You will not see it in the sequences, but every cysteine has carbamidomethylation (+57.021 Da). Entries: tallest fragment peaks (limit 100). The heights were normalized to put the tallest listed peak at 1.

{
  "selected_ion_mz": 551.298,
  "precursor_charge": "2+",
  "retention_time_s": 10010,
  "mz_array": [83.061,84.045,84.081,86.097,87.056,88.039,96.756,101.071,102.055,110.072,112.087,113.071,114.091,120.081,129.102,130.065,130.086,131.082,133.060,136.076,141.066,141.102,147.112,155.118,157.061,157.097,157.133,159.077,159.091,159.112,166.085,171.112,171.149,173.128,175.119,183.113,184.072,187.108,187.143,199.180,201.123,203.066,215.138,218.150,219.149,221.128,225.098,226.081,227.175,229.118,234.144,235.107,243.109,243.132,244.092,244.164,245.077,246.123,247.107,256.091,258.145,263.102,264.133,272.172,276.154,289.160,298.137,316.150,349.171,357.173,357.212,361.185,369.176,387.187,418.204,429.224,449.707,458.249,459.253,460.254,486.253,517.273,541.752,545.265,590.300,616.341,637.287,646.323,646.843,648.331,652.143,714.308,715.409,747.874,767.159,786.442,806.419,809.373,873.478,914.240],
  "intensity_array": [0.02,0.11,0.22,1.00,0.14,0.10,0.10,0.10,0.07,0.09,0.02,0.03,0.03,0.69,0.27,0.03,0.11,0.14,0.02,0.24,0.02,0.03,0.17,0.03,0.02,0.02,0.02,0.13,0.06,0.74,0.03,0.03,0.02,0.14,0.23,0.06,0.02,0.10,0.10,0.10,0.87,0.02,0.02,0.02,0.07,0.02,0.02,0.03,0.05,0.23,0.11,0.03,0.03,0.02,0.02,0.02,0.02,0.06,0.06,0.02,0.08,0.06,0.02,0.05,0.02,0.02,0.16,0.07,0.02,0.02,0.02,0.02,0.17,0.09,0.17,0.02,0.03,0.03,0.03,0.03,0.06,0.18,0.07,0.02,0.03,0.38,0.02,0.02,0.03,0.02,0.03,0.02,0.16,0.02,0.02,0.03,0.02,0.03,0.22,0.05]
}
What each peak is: 175.12 (y1 +R), 361.19 (y3 +AD), 418.20 (y4 +G), 517.27 (y5 +V), 616.34 (y6 +V), 715.41 (y7 +V), 786.44 (y8 +A), 873.48 (y9 +S), 229.12 (b2 +DI), 316.15 (b3 +S), 387.19 (b4 +A), 486.25 (b5 +V), 298.14 (b3-H2O), 369.18 (b4-H2O), 88.04 (a1), 201.12 (a2), 129.10 (int. VG-CO), 131.08 (int. SA-CO), 141.07 (int. SA-H2O), 157.10 (int. VG), 159.08 (int. SA), 171.11 (int. AV), 244.09 (int. GAD), 258.15 (int. SAV), 357.21 (int. SAVV), 86.10 (imm. L/I), 112.09 (imm. R-NH3)
Best hit: DISAVVVGADR (99%)
Cleavages seen: 8 of 10
From protein: Methylthioribose-1-phosphate isomerase (TRIADDRAFT_19292, B3RLE6)
Order taken from the database: D1-I2, A9-D10

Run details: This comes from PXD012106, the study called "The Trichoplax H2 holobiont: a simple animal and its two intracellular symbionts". The specimen is from Trichoplax sp. H2. Sample conditions: material: whole animals. Digestion protease: trypsin. The peptide ions were fragmented by HCD; the mass spectrometer was Q Exactive.